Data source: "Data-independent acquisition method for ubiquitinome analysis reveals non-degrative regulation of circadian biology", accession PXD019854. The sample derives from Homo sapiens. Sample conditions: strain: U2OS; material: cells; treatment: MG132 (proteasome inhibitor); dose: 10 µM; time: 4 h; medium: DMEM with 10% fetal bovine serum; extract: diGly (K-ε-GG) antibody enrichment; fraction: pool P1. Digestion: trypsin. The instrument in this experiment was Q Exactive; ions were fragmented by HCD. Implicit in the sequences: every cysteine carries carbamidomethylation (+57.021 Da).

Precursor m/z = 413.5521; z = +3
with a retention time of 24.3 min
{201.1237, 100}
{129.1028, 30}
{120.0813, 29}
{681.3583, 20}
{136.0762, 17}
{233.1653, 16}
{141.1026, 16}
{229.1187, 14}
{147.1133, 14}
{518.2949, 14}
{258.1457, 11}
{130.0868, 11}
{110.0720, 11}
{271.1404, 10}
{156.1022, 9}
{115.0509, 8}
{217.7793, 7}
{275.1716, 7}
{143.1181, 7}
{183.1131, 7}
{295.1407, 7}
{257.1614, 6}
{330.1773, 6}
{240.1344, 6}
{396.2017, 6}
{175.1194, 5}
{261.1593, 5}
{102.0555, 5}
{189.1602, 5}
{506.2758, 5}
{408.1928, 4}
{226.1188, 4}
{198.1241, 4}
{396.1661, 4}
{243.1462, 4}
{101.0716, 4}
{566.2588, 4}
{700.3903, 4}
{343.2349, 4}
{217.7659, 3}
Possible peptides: {"DISK[GG]YGSVQK": "almost certain, 99%"}
PTMs: a diglycine remnant of ubiquitin on K4
Chemical formula: C53H87N15O19
Theoretical neutral mass: 1237.6303 Da
Bonds covered: 5 of 9
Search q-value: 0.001
Source protein: Olfactomedin-like protein 2A (OLFML2A, Q68BL7)
Location: 232-241
Species: Homo sapiens
Order taken from the database: D1-I2, S3-K4, G6-V8
Marked peaks: 147.1133 -> y1 +K, 275.1716 -> y2 +Q, 518.2949 -> y5 +GSV, 681.3583 -> y6 +Y, 229.1187 -> b2 +DI, 129.1028 -> y1-18, 130.0868 -> y1-17, 257.1614 -> y2-18, 258.1457 -> y2-17, 201.1237 -> a2, 330.1773 -> int SK[GG], 101.0716 -> immonium Q, 136.0762 -> immonium Y